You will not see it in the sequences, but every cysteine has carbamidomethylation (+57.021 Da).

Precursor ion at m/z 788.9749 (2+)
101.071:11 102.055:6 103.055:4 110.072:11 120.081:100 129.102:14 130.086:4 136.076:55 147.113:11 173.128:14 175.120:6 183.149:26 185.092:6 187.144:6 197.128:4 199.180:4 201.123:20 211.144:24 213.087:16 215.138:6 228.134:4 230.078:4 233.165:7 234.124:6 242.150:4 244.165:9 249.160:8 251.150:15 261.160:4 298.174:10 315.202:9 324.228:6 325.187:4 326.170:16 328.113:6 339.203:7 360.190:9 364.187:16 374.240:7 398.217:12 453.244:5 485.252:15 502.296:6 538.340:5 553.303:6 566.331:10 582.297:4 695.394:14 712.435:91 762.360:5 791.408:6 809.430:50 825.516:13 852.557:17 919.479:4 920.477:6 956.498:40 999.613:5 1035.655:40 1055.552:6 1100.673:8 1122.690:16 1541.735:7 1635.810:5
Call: SLYITFPLLTLPAK
P(correct): 0.90
Calculated mass: 1575.9276 Da
Share of listed intensity explained: 32%
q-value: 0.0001
Protein's organism: Danio rerio
Precursor neutral mass: 1575.935 Da
Stretches of unproven order: S1-L2, P7-L11, P12-A13
Fragment annotation: 120.081 is immonium F, 136.076 is immonium Y, 201.123 is b2, 852.557 is y8, 364.187 is b3, 129.102 is y1-H2O, 173.128 is a2, 147.113 is y1, 298.174 is y3-NH3, 315.202 is y3, 1100.673 is y10, 324.228 is int. PLL, 999.613 is y9, 130.086 is y1-NH3

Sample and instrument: The sample originates from Danio rerio. Recorded for this sample: material: larval heads. Enzymatic digestion was performed using trypsin. The data come from Q Exactive. Note that fragments of known charge are reported as if singly charged.